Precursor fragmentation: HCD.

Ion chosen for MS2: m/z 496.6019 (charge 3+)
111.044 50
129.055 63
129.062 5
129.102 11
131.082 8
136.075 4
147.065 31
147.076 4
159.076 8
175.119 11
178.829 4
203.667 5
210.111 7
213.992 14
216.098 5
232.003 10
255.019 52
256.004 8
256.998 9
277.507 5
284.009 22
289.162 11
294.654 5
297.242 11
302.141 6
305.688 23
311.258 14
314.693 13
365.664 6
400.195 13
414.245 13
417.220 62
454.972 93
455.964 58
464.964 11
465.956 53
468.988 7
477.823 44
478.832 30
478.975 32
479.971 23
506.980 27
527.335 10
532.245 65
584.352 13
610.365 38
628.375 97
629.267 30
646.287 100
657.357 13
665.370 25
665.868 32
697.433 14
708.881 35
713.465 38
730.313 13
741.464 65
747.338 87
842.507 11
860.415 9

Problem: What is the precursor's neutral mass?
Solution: 1486.784 Da = 3 × (m/z − 1.00728).

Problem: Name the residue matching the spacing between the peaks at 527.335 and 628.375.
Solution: gap=101.040; residue=threonine (T); residue mass=101.048

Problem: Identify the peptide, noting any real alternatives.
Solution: [+43.0058]-KNKITITNDQNR
P(correct): 0.98
Competing matches: -

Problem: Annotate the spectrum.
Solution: 175.119 y1; 216.098 int TN; 289.162 y2; 305.688 b5-H2O++; 314.693 b5++; 365.664 y6-NH3++; 400.195 y3-NH3; 414.245 b3; 417.220 y3; 527.335 b4; 532.245 y4; 610.365 b5-H2O; 628.375 b5; 629.267 y5-NH3; 646.287 y5; 713.465 a6; 730.313 y6-NH3; 741.464 b6; 747.338 y6; 842.507 b7; 860.415 y7

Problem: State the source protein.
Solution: Endoplasmic reticulum chaperone BiP (HSPA5, P11021), residues 521 to 532.